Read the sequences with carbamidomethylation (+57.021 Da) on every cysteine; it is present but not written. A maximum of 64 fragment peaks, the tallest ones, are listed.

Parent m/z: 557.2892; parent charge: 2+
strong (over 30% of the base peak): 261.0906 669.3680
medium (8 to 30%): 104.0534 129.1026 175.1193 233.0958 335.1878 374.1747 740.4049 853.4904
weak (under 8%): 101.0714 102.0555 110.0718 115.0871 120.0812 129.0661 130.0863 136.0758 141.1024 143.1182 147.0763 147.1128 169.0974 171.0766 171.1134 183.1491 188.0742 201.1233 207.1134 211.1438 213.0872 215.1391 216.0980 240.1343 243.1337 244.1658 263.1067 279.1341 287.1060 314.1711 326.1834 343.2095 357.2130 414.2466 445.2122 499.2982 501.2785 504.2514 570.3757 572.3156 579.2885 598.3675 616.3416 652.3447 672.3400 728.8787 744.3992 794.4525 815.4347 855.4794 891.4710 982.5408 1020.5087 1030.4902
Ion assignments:
| m/z | ion |
|---|---|
| 175.1193 | y1 |
| 343.2095 | y3 |
| 414.2466 | y4 |
| 501.2785 | y5 |
| 572.3156 | y6 |
| 669.3680 | y7 |
| 335.1878 | y7²⁺ |
| 740.4049 | y8 |
| 853.4904 | y9 |
| 982.5408 | y10 |
| 261.0906 | b2 |
| 374.1747 | b3 |
| 445.2122 | b4 |
| 326.1834 | y3-NH3 |
| 652.3447 | y7-NH3 |
| 233.0958 | a2 |
| 141.1024 | internal AP-CO |
| 169.0974 | internal AP |
| 215.1391 | internal EL-CO |
| 240.1343 | internal APA |
| 243.1337 | internal EL |
| 314.1711 | internal ELA |
| 102.0555 | E immonium |
| 104.0534 | M immonium |
Match: MELAPASAPAR
Estimated probability: 0.99
Modifications: none | Formula: C47H80N14O15S | Matched intensity: 73% | Backbone bonds with an ion: 9 of 10 | Protein's organism: Homo sapiens | Measured neutral mass: 1112.564 Da | Residues the ladder does not order: P9-A10

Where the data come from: Sample source (organism): Homo sapiens. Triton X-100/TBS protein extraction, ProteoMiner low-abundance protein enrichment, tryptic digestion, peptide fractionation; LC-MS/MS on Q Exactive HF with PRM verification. Recorded for this sample: material: bladder tissue; method: LC-MS/MS, Q Exactive HF. Frag. method: HCD.